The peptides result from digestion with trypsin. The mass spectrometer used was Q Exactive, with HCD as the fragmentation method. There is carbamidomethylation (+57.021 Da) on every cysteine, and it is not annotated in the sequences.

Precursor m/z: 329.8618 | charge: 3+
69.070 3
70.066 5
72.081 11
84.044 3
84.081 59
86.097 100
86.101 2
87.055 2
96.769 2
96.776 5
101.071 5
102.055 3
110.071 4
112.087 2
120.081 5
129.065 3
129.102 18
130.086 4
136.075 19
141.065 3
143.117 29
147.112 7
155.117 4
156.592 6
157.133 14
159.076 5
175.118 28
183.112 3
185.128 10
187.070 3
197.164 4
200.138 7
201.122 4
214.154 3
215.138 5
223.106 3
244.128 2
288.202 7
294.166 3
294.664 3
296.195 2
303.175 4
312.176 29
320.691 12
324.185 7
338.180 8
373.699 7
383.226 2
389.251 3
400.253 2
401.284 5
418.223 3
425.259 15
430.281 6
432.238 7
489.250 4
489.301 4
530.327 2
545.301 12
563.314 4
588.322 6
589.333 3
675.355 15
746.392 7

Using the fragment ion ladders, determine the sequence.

From precursor m/z 329.8618 and charge 3+, the neutral mass comes to 986.564 Da.

y series read C-terminus first; origin at water plus a proton (19.018):
y1 175.118: +156.100 = R
y2 312.176: +137.058 = H
y3 425.259: +113.083 = L/I
y4 588.322: +163.063 = Y
y5 675.355: +87.033 = S
y6 746.392: +71.037 = A
The gap from the last y ion to the whole peptide (MH+) is 241.18, which corresponds to a gap that could be K + L/I

From a start of one proton (1.007), the b ions read from the N-terminal end:
b ion 400.253: +399.246 = a gap (residues unknown)
b ion 563.314: +163.061 = Y
End of the b ladder to MH+ - H2O: 406.25 = a gap (residues unknown)

These singly charged ions give only part of the sequence: (241.18 Da)ASYLHR. Mass does not tell L from I, so L stands for either.

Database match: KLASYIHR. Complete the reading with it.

241.18: KL, 241.179 by calculation
Whole peptide: calculated 986.566 Da, measured 986.564.

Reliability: near certain
Labelled peaks: 84.081 = immonium K-NH3, 86.097 = immonium L/I, 110.071 = immonium H, 112.087 = immonium R-NH3, 136.075 = immonium Y, 141.065 = int. AS-H2O, 156.592 = y2++, 157.133 = int. LA-CO, 159.076 = int. AS, 175.118 = y1, 185.128 = int. LA, 294.166 = y2-H2O, 294.664 = y4++, 296.195 = b3-NH3, 312.176 = y2, 324.185 = precursor-NH3+++, 338.180 = y5++, 373.699 = y6++, 383.226 = b4-NH3, 400.253 = b4, 425.259 = y3, 545.301 = b5-H2O, 563.314 = b5, 588.322 = y4, 675.355 = y5, 746.392 = y6